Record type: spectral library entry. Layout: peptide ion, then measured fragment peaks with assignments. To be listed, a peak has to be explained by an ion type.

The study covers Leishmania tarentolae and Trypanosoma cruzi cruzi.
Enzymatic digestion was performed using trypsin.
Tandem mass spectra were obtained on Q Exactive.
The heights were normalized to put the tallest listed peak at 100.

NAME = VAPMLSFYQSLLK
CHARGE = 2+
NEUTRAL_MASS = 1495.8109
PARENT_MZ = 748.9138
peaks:
104.053;6 <immonium M>
120.081;4 <immonium F>
129.102;9 <y1-H2O>
130.087;7 <y1-NH3>
136.076;3 <immonium Y>
141.102;3 <int. AP-CO>
143.118;20 <a2>
147.113;16 <y1>
153.102;52 <b2-H2O>
169.097;5 <int. AP>
171.113;17 <b2>
201.106;93 <int. PM-CO>
201.122;4 <int. LS>
217.137;6 <int. ML-CO>
229.100;100 <int. PM>
245.131;3 <int. ML>
260.197;10 <y2>
268.166;11 <b3>
292.129;4 <int. YQ>
300.138;5 <int. APM>
342.184;27 <int. PML>
373.280;5 <y3>
399.206;5 <b4>
413.221;5 <int. APML>
429.215;8 <int. PMLS>
460.313;12 <y4>
588.370;8 <y5>
663.859;6 <y11++>
751.434;19 <y6>
898.502;21 <y7>
985.535;68 <y8>
1098.620;62 <y9>
1229.658;22 <y10>
1326.711;12 <y11>
Confidence: confident, 99%

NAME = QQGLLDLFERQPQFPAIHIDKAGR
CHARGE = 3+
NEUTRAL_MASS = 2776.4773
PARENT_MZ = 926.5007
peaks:
226.119;13 <int. QP>
239.114;22 <b2-H2O>
240.099;26 <b2-NH3>
257.125;30 <b2>
297.119;37 <b3-NH3>
314.147;15 <b3>
398.726;14 <y7++>
409.221;16 <b4-H2O>
410.204;38 <b4-NH3>
431.273;56 <y4>
523.290;14 <b5-NH3>
539.312;27 <y10++>
546.302;17 <y5>
612.851;11 <y11++>
637.329;17 <b6-H2O>
638.317;13 <b6-NH3>
659.386;21 <y6>
725.404;10 <y13++>
751.404;10 <b7-NH3>
796.445;34 <y7>
920.499;55 <p-H2O+++>
932.010;11 <y16++>
980.558;13 <y9>
1005.533;17 <y17++>
1062.080;27 <y18++>
1077.617;100 <y10>
1176.141;25 <y20++>
1224.687;16 <y11>
1311.670;13 <b11-NH3>
1683.845;10 <b14-NH3>
Confidence: confident, 99%

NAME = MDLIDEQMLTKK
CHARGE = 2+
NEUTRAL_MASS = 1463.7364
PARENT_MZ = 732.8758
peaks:
104.053;17 <immonium M>
129.102;23 <y1-H2O>
130.086;8 <y1-NH3>
147.112;9 <y1>
219.079;14 <a2>
229.118;9 <int. DL>
230.150;7 <int. TK>
247.074;100 <b2>
275.207;12 <y2>
332.162;5 <a3>
342.202;4 <int. DLI>
360.158;77 <b3>
376.255;23 <y3>
489.339;11 <y4>
496.755;5 <y8++>
504.173;10 <int. DEQM>
553.300;6 <y9++>
609.839;16 <y10++>
620.379;14 <y5>
667.355;6 <y11++>
748.432;11 <y6>
877.483;19 <y7>
974.491;7 <y8-H2O>
992.505;92 <y8>
1105.590;45 <y9>
1333.703;14 <y11>
Confidence: confident, 99%